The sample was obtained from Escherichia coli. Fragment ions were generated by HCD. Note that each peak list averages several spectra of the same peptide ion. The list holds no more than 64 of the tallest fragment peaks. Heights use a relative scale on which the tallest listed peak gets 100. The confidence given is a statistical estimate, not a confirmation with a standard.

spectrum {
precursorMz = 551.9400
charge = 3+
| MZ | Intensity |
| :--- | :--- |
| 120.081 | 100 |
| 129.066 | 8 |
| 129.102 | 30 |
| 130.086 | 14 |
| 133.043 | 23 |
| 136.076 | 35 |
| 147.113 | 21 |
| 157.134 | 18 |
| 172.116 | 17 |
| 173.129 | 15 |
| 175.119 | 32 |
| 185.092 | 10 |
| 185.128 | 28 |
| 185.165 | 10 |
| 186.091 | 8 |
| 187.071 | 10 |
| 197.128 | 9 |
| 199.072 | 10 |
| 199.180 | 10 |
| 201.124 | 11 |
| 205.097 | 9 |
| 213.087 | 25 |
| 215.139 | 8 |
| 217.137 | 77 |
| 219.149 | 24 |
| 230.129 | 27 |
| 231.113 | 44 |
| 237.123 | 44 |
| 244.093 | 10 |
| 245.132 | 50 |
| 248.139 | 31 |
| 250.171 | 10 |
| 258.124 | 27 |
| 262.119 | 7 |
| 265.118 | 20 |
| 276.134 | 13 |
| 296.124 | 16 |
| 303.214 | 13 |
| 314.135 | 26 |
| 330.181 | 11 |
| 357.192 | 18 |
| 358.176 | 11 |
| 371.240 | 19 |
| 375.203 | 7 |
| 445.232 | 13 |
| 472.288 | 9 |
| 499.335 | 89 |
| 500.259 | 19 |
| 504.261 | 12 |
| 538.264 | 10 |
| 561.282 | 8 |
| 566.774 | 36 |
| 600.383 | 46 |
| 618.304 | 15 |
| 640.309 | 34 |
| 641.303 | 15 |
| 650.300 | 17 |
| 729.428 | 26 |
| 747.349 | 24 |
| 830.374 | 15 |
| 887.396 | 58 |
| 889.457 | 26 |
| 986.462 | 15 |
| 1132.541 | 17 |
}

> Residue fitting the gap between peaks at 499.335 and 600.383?
Observed difference: 101.048. Matching residue: threonine (T). Residue mass: 101.048.

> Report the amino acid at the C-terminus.
K, that is, lysine.

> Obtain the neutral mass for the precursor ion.
1652.798 Da [(m/z − 1.00728) × 3].

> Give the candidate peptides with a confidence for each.
QFVFGGEC[+57.0215]ETPVRK
Confidence: 99%

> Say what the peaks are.
120.081 [immonium F]; 129.102 [y1-H2O]; 130.086 [y1-NH3]; 133.043 [immonium C(cam)]; 147.113 [y1]; 187.071 [internal-GE]; 197.128 [internal-PV]; 205.097 [internal-FG]; 244.093 [internal-GGE]; 248.139 [a2]; 250.171 [y4++]; 258.124 [b2-H2O]; 262.119 [internal-FGG]; 276.134 [b2]; 303.214 [y2]; 357.192 [b3-H2O]; 358.176 [b3-NH3]; 375.203 [b3]; 445.232 [y7++]; 499.335 [y4]; 504.261 [b4-H2O]; 538.264 [y9++]; 561.282 [b5-H2O]; 566.774 [y10++]; 600.383 [y5]; 618.304 [b6-H2O]; 640.309 [y11++]; 729.428 [y6]; 747.349 [b7-H2O]; 889.457 [y7]; 1132.541 [y10]

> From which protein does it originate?
Fructokinase (mak, P23917), residues 270 to 283.

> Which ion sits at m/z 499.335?
The peak at m/z 499.335 is the ion y4, which here means the last 4 residues (PVRK), charge 1+.

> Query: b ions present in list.
b2 and b3.

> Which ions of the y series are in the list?
y1, y2, y4, y5, y6, y7, y9, y10 and y11.